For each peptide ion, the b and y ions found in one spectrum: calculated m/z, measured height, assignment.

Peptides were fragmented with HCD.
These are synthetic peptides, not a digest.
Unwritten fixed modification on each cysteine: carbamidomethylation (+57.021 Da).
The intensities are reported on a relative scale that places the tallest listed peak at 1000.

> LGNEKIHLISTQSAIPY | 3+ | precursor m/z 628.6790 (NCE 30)
```text
279.13|1000 <y2>
746.91|120 <b14 2+>
711.39|70 <b13 2+>
667.88|50 <b12 2+>
1018.60|50 <b9>
803.45|30 <b15 2+>
905.52|30 <b8>
171.11|20 <b2>
285.16|20 <b3>
414.20|20 <b4>
542.29|20 <b5>
603.85|20 <b11 2+>
655.38|20 <b6>
792.44|20 <b7>
392.22|10 <y3>
1105.64|10 <b10>
```

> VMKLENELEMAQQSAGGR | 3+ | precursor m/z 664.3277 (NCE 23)
```text
575.29|1000 <y6>
447.23|940 <y5>
703.35|890 <y7>
774.39|810 <y8>
1086.55|620 <b9>
609.30|510 <b10 2+>
905.43|440 <y9>
543.78|410 <b9 2+>
360.20|390 <y4>
289.16|350 <y3>
844.42|340 <b7>
453.22|300 <y9 2+>
708.85|280 <b12 2+>
772.88|280 <b13 2+>
644.82|250 <b11 2+>
816.39|250 <b14 2+>
1034.47|250 <y10>
175.12|240 <y1>
957.51|210 <b8>
387.70|190 <y8 2+>
1217.59|120 <b10>
1288.63|110 <b11>
574.28|100 <y11 2+>
352.18|90 <y7 2+>
422.72|70 <b7 2+>
601.34|70 <b5>
288.15|60 <y6 2+>
479.26|50 <b8 2+>
```

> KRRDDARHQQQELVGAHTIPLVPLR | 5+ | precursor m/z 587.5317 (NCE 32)
```text
694.46|1000 <y6>
606.65|490 <b15 3+>
630.33|490 <b16 3+>
516.93|240 <b12 3+>
554.62|220 <b13 3+>
175.12|210 <y1>
347.73|180 <y6 2+>
385.26|180 <y3>
587.65|150 <b14 3+>
336.18|130 <b5 2+>
484.32|100 <y4>
278.67|90 <b4 2+>
597.41|80 <y5>
817.44|80 <b21 3+>
807.55|60 <y7>
945.00|60 <b16 2+>
908.59|50 <y8>
288.20|40 <y2>
676.02|40 <b17 3+>
774.89|40 <b12 2+>
831.43|40 <b13 2+>
431.23|30 <b10 3+>
473.92|30 <b11 3+>
582.31|30 <b9 2+>
671.36|30 <b5>
710.37|30 <b11 2+>
518.28|20 <b8 2+>
646.34|20 <b10 2+>
388.54|10 <b9 3+>
449.75|10 <b7 2+>
747.40|10 <b19 3+>
```